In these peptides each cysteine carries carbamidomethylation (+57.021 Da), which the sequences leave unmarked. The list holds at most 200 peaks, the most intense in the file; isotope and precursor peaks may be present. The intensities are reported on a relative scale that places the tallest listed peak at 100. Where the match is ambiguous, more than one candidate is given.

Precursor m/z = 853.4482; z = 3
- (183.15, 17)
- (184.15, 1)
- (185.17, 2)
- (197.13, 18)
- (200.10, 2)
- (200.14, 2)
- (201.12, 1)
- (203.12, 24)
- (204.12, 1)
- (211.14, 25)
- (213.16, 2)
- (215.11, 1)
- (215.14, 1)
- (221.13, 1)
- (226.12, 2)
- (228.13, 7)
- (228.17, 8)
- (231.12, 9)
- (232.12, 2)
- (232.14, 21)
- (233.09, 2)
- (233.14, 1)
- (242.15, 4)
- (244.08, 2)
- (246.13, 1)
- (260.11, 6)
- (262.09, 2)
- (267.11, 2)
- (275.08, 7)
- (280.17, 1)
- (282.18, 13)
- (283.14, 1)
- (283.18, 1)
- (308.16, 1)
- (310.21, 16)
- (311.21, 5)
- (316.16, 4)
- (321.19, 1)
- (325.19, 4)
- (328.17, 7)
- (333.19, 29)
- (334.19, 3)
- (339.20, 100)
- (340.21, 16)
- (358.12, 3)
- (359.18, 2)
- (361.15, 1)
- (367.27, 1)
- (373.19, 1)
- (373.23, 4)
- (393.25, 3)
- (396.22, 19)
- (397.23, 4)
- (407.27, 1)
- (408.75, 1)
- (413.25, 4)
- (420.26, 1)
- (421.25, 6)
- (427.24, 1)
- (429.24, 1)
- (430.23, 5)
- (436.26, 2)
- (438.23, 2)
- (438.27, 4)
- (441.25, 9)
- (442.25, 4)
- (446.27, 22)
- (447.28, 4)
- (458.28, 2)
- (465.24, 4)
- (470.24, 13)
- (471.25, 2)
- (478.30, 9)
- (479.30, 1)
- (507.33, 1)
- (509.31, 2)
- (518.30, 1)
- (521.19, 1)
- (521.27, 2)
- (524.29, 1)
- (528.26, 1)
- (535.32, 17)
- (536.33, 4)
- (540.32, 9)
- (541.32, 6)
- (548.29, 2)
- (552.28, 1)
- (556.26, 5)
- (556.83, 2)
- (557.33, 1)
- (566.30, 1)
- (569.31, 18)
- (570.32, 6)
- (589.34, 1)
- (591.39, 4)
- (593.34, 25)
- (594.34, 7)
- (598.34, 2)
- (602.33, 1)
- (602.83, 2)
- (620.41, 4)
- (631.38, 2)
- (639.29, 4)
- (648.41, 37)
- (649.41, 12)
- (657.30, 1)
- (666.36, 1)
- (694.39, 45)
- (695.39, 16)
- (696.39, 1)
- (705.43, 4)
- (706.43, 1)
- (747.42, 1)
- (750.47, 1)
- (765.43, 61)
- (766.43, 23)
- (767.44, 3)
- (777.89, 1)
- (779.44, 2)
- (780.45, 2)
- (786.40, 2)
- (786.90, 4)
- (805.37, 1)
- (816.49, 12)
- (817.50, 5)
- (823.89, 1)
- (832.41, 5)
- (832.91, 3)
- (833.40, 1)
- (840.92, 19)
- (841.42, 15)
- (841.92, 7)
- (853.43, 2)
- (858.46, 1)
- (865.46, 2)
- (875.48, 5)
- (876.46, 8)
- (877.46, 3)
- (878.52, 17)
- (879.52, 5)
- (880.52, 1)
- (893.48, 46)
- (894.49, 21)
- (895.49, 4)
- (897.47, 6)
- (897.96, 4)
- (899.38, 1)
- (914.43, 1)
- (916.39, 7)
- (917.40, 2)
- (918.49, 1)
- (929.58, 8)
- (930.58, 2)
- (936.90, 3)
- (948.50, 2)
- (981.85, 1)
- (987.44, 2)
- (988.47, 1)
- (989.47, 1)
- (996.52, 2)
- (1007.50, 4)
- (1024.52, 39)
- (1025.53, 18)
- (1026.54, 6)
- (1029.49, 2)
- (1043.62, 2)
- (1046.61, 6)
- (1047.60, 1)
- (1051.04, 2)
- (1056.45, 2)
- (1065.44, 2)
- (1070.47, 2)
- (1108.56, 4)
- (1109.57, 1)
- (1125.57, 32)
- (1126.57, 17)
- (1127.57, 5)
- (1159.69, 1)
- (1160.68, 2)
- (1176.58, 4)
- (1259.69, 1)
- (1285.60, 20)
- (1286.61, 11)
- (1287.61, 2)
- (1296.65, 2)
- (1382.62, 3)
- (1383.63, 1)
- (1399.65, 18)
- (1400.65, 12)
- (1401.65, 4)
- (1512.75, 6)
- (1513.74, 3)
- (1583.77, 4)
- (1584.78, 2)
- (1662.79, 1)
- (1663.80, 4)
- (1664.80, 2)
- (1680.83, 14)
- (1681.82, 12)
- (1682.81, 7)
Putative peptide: MVPLQPVLPALNCTMQATFLTGR (prob. 99%)
Modifications: only the fixed ones; Calculated monoisotopic mass: 2557.3219 Da; Explained intensity: 82%; Bonds covered: 19 of 22; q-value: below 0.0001; From protein: Type I phosphodiesterase/nucleotide pyrophosphatase family protein (MXAN_4303, Q1D4E5); Residues: 33-55; Order not fixed by the main ion series: M1-V2, Q16-A17, G22-R23
Peak identities: 183.15 (int(PL-CO)) | 184.15 (int(PL-CO) isotope) | 185.17 (int(VL-CO)) | 197.13 (int(VP)) | 200.10 (int(QA)) | 200.14 (int(LN-CO)) | 203.12 (a2) | 204.12 (a2 isotope) | 211.14 (int(PL)) | 213.16 (int(VL)) | 215.11 (y2-NH3) | 215.14 (int(LT)) | 226.12 (int(QP)) | 228.13 (int(LN)) | 231.12 (b2) | 232.12 (b2 isotope) | 232.14 (y2) | 233.09 (int(TM)) | 233.14 (y2 isotope) | 242.15 (int(LQ)) | 244.08 (int(CT-H2O)) | 260.11 (int(MQ)) | 262.09 (int(CT)) | 275.08 (int(NC)) | 282.18 (int(LPA)) | 283.18 (int(LPA) isotope) | 310.21 (int(VPL)) | 316.16 (y3-NH3) | 325.19 (int(QPV)) | 328.17 (b3) | 333.19 (y3) | 334.19 (y3 isotope) | 339.20 (int(PLQ)) | 340.21 (int(PLQ) isotope) | 361.15 (int(TMQ)) | 396.22 (int(PALN)) | 397.23 (int(PALN) isotope) | 407.27 (int(PVLP)) | 429.24 (y4-NH3) | 436.26 (int(PLQP)) | 438.27 (int(VPLQ)) | 441.25 (b4) | 442.25 (b4 isotope) | 446.27 (y4) | 447.28 (y4 isotope) | 478.30 (int(PVLPA)) | 479.30 (int(PVLPA) isotope) | 535.32 (int(PLQPV)) | 536.33 (int(PLQPV) isotope) | 541.32 (a5) | 556.26 (int(PALNC)) | 569.31 (b5) | 570.32 (b5 isotope) | 591.39 (int(PVLPAL)) | 593.34 (y5) | 594.34 (y5 isotope) | 648.41 (int(PLQPVL)) | 649.41 (int(PLQPVL) isotope) | 657.30 (int(PALNCT)) | 666.36 (b6) | 694.39 (y6) | 695.39 (y6 isotope) | 696.39 (y6 2nd isotope) | 747.42 (b7-H2O) | 765.43 (b7) | 766.43 (b7 isotope) | 767.44 (b7 2nd isotope) | 832.41 (y15-NH3++) | 832.91 (y15-NH3++ isotope) | 833.40 (y15-NH3++ 2nd isotope) | 840.92 (y15++) | 841.42 (y15++ isotope) | 841.92 (y15++ 2nd isotope) | 875.48 (y8-H2O) | 876.46 (y8-NH3) | 877.46 (y8-NH3 isotope) | 878.52 (b8) | 879.52 (b8 isotope) | 880.52 (b8 2nd isotope) | 893.48 (y8) | 894.49 (y8 isotope) | 895.49 (y8 2nd isotope) | 1007.50 (y9-NH3) | 1024.52 (y9) | 1025.53 (y9 isotope) | 1026.54 (y9 2nd isotope) | 1046.61 (b10) | 1051.04 (y19-NH3++) | 1108.56 (y10-NH3) | 1109.57 (y10-NH3 isotope) | 1125.57 (y10) | 1126.57 (y10 isotope) | 1127.57 (y10 2nd isotope) | 1159.69 (b11) | 1285.60 (y11) | 1286.61 (y11 isotope) | 1287.61 (y11 2nd isotope) | 1382.62 (y12-NH3) | 1383.63 (y12-NH3 isotope) | 1399.65 (y12) | 1400.65 (y12 isotope) | 1401.65 (y12 2nd isotope) | 1583.77 (y14) | 1584.78 (y14 isotope) | 1663.80 (y15-NH3) | 1664.80 (y15-NH3 isotope) | 1680.83 (y15)

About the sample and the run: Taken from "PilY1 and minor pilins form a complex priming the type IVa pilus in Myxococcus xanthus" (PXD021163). Sample species: Myxococcus xanthus DK 1622. The sample: strain: DK1622 derivative. The digesting enzyme was trypsin. Instrument | Q Exactive.